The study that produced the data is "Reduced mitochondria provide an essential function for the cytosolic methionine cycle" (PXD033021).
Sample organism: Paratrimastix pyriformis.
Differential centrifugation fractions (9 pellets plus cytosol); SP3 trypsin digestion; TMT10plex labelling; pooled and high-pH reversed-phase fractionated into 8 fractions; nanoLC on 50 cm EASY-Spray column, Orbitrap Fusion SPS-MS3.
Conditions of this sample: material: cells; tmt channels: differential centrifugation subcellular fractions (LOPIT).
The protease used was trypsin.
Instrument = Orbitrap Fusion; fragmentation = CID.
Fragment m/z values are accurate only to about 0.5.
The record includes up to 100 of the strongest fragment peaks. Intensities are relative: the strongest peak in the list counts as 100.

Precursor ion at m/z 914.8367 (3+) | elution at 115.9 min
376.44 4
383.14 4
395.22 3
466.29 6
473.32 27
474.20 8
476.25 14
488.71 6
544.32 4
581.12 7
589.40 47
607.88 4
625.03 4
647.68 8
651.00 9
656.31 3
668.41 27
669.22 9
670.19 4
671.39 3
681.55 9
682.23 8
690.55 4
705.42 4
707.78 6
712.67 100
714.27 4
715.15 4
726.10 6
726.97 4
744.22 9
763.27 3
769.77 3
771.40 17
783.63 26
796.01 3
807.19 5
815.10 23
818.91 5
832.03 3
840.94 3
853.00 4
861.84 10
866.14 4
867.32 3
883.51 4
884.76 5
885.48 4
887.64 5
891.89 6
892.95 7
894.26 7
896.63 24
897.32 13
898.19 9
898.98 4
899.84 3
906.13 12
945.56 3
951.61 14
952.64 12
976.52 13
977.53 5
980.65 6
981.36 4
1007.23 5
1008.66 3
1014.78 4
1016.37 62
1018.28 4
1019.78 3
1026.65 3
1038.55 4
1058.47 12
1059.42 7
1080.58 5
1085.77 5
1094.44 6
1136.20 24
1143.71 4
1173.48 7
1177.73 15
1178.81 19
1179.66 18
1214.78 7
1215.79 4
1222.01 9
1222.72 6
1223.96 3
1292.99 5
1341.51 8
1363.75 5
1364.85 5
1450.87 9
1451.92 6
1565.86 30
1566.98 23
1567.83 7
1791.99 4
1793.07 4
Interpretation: (tmt)-GPQGVPMPTATLADPEPAAPAAPK(tmt)
Estimated confidence: confident, 99%
Share of listed intensity explained: 52%; Bond coverage: 10 of 23; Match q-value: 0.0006; Protein match: RNA helicase (PAPYR_2425, A0ABQ8UQD0); Position in protein: 852-875; Species: Paratrimastix pyriformis; Termini: one end was not made by the enzyme
Assignments:
376.44	y1
473.32	y2
544.32	y3
712.67	y5
951.61	y8
476.25	y8++
1080.58	y9
1177.73	y10
589.40	y10++
1363.75	y12
668.41	b5
690.55	b12++
1450.87	b13
726.10	b13++
1565.86	b14
832.03	b15++
1791.99	b16
1016.37	b19++
976.52	b8-NH3
681.55	b12-H2O++
783.63	y6 or b14++
896.63	b16++ or b7
474.20	y2 M+1
669.22	b5 M+1
977.53	b8-NH3 M+1
1451.92	b13 M+1
1566.98	b14 M+1
1793.07	b16 M+1